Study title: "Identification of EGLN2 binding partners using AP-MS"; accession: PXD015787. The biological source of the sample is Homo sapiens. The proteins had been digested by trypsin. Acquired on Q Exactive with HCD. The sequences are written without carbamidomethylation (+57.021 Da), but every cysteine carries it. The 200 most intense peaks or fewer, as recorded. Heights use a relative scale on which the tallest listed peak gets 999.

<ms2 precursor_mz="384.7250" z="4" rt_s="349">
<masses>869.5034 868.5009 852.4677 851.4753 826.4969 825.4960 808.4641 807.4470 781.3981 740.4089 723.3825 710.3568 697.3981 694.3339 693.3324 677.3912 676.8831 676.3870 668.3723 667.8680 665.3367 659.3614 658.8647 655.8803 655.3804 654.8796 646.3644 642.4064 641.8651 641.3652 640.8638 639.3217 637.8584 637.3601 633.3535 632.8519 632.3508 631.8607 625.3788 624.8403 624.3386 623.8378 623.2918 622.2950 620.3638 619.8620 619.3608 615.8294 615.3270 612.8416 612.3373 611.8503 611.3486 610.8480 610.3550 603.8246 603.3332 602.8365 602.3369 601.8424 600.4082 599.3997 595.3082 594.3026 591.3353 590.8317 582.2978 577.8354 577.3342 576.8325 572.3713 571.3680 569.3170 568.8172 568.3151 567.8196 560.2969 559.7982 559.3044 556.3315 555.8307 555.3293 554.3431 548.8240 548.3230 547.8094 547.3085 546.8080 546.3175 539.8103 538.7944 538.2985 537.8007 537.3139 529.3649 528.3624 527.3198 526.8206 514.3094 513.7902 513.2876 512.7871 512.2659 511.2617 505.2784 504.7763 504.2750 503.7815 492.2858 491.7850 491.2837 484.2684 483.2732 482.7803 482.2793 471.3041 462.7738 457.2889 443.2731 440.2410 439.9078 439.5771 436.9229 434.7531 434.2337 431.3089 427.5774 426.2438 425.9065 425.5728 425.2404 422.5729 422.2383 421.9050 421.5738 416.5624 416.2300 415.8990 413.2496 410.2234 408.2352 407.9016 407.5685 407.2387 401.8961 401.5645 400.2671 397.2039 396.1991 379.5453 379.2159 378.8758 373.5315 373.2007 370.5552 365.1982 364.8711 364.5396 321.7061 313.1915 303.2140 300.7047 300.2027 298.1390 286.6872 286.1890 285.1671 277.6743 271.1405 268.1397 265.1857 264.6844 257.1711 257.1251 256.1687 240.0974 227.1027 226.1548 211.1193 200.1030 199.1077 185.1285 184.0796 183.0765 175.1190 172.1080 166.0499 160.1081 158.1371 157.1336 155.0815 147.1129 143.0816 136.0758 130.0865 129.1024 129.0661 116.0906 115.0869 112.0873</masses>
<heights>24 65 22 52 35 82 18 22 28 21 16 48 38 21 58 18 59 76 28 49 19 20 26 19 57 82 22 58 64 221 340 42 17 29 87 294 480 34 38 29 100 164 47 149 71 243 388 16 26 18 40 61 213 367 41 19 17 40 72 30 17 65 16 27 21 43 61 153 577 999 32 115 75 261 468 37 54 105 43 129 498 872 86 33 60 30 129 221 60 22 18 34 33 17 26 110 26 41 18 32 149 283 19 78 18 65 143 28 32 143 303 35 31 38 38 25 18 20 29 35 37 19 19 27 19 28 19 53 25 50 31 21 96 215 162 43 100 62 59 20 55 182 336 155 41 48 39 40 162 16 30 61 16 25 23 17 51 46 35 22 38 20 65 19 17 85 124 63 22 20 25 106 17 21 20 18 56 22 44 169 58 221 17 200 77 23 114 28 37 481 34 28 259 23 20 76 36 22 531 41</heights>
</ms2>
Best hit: unassigned
Precursor neutral mass: 1534.871 Da